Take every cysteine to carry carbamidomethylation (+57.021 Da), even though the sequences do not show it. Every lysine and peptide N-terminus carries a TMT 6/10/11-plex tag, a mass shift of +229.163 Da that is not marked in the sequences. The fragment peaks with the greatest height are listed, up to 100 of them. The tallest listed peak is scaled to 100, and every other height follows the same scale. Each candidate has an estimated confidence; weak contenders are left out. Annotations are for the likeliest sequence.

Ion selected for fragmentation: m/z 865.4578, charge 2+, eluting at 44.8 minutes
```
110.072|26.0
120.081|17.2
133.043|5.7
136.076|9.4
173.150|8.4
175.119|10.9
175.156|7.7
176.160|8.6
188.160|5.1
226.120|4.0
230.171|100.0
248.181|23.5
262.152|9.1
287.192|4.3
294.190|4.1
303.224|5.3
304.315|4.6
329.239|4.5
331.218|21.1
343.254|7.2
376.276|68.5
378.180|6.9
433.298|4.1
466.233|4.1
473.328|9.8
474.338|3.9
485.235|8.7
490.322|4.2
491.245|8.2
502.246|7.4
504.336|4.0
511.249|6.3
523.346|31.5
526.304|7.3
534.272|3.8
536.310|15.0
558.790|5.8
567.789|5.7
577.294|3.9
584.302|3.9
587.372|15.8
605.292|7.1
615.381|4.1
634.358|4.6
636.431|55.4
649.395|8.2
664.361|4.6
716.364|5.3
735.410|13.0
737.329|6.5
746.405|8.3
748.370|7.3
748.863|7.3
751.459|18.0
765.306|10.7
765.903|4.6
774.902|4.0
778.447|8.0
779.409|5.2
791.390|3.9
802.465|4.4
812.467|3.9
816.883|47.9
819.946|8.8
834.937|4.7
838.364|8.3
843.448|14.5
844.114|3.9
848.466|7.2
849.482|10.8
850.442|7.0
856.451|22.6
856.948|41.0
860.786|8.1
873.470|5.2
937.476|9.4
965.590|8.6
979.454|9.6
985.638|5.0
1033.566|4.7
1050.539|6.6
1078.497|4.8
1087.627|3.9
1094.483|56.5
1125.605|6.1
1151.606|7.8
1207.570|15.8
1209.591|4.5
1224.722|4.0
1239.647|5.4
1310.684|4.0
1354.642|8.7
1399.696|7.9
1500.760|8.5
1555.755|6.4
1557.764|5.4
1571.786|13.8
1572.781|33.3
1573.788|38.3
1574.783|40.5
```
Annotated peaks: 120.081 is immonium F, 133.043 is immonium C(cam), 230.171 is cleaved tag, 303.224 is a1, 331.218 is b1, 376.276 is y1, 491.245 is b2, 523.346 is y2, 577.294 is a3, 605.292 is b3, 636.431 is y3, 751.459 is y4, 856.451 is parent-H2O(2+), 856.948 is parent-NH3(2+), 965.590 is y6, 979.454 is b6, 1094.483 is b7, 1207.570 is b8, 1354.642 is b9, 1399.696 is y9
Candidate: TCNCTLDIFK 99%
Modifications: only the fixed ones
Elemental formula: C69[13C]8H126N16[15N]2O22S2
Calculated monoisotopic mass: 1728.8945 Da
Explained intensity: 42%
Bond coverage: 8 of 9

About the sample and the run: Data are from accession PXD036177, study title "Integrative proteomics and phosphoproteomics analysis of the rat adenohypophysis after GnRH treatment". The sample originates from Rattus norvegicus. The sample: material: adenohypophysis; multiplexed conditions: negative control and GnRH (gonadorelin) treated. Digestion enzyme: trypsin. Which instrument and fragmentation? Q Exactive HF and HCD.